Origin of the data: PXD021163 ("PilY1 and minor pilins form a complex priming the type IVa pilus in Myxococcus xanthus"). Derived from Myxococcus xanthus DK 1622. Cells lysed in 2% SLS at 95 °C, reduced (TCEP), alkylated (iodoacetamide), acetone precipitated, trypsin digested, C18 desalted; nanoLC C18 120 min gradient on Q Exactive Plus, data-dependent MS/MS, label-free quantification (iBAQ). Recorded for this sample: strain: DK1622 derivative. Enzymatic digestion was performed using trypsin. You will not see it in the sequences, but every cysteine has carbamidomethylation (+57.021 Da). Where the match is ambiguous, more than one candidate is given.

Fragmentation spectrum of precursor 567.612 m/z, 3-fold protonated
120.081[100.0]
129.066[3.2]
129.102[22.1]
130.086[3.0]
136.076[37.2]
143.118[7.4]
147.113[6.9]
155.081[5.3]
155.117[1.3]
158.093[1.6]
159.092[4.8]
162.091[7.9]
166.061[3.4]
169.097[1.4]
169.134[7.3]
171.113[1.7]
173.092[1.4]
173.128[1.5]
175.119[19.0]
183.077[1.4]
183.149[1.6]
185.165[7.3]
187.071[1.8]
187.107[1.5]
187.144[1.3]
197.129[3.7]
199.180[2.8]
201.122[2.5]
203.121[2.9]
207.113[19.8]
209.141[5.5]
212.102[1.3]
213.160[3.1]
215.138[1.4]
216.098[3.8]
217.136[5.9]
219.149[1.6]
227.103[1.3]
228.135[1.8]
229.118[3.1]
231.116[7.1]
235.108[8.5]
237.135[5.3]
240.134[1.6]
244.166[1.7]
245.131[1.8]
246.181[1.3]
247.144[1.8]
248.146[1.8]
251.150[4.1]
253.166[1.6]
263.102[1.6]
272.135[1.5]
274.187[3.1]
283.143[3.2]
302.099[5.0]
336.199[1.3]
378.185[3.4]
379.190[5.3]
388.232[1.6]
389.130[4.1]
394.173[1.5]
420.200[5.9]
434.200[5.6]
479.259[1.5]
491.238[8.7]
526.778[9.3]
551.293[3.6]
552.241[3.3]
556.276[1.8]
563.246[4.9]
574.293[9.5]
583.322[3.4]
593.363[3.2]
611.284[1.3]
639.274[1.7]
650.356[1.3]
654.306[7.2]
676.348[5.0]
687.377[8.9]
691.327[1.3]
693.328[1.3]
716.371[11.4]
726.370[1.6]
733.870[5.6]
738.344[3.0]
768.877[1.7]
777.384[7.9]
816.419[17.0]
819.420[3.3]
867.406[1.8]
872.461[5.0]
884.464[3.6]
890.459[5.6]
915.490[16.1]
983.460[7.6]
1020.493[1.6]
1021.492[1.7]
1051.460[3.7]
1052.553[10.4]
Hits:
#1 FSDGEIHVEIGENVR: 99%
Modifications: none | Cleavages seen: 12 of 14 | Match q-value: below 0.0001 | Measured neutral mass: 1699.814 Da | Order not shown by the fragments: G4-E5, G11-E12
Assignments:
120.081 → F immonium
143.118 → int(IG-CO)
158.093 → y(1)-NH3
171.113 → int(IG)
175.119 → y(1)
187.071 → int(GE)
201.122 → int(VE-CO)
207.113 → a(2)
209.141 → int(HV-CO)
229.118 → int(VE)
235.108 → b(2)
237.135 → int(HV)
251.150 → int(IH)
274.187 → y(2)
302.099 → int(DGE)
388.232 → y(3)
389.130 → int(SDGE)
434.200 → b(8)-H2O++
479.259 → int(EIHV)
526.778 → y(9)++
556.276 → y(5)-H2O
574.293 → y(5)
583.322 → y(10)++
676.348 → y(12)++
687.377 → y(6)
733.870 → y(13)++
768.877 → y(14)-NH3++
777.384 → y(14)++
816.419 → y(7)
867.406 → b(8)-H2O
915.490 → y(8)
1052.553 → y(9)
Apparently also in the isolation window: IRFPSDVGLGIKPVSHEGSDR (4+), giving y(5) 563.246, b(6) 716.371, b(8) 872.461, y(9) 983.460